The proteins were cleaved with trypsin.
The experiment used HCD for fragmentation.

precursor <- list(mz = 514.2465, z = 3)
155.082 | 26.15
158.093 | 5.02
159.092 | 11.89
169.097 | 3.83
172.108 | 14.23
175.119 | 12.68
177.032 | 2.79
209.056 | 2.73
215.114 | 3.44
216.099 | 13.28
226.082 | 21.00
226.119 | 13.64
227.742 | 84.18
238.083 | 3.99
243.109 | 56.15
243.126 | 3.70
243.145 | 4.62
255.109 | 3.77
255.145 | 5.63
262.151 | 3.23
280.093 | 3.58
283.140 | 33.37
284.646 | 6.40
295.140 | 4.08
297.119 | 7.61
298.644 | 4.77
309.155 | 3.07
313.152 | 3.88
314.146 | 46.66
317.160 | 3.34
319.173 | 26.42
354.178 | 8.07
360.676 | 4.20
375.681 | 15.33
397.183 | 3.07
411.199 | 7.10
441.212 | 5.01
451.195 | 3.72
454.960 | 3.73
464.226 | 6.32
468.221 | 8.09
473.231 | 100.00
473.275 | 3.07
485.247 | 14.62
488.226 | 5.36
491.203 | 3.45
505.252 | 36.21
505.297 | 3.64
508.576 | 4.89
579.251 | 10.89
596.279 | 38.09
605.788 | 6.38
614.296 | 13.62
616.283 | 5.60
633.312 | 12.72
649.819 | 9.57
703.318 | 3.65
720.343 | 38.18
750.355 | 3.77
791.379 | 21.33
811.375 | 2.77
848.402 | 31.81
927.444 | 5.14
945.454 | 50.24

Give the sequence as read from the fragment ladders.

At charge 3+, a precursor m/z of 514.2465 gives a neutral mass of 1539.718 Da.

For the y series, read from the C-terminus and start from water plus a proton (19.018):
y1 175.119: +156.101 = R
y2 262.151: +87.032 = S
y3 319.173: +57.022 = G
y4 505.252: +186.079 = W
y5 633.312: +128.060 = Q
y6 720.343: +87.031 = S
y7 791.379: +71.036 = A
y8 848.402: +57.023 = G
y9 945.454: +97.052 = P
MH+ minus the last y ion: 595.27 = residues not identified by this step

Reading from the N-terminal end, the b series starts at a proton (1.007):
b2 243.109: +242.102 = tentatively N + Q, order unknown
b3 314.146: +71.037 = A
b4 411.199: +97.053 = P
b5 468.221: +57.022 = G
b6 596.279: +128.058 = Q
b8 750.355: +154.076 = tentatively G + P, order unknown

Partial sequence: [242.102 Da]APGQPGASQWGSR.

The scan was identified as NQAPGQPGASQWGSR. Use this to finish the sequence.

NQ weighs 242.102, for the gap of 242.102.
Peptide mass: 1539.718 Da (calculated).

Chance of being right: 99%
Fragment matches:
PG internal: 155.082
y1-NH3: 158.093
imm. W: 159.092
AP internal: 169.097
y1: 175.119
a2: 215.114
SQ internal: 216.099
b2-NH3: 226.082
QP internal: 226.119
b2: 243.109
y2: 262.151
PGQ internal: 283.140
b3-NH3: 297.119
PGAS internal: 313.152
b3: 314.146
y5 2+: 317.160
y3: 319.173
QAPG internal: 354.178
y6 2+: 360.676
b4: 411.199
PGASQ internal: 441.212
b5-NH3: 451.195
y9-H2O 2+: 464.226
b5: 468.221
y9 2+: 473.231
y4-NH3: 488.226
y4: 505.252
parent-NH3 3+: 508.576
b6-NH3: 579.251
b6: 596.279
y12-NH3 2+: 605.788
y12 2+: 614.296
y5-NH3: 616.283
y5: 633.312
y13 2+: 649.819
y6-NH3: 703.318
y6: 720.343
b8: 750.355
y7: 791.379
y8: 848.402
y9-H2O: 927.444
y9: 945.454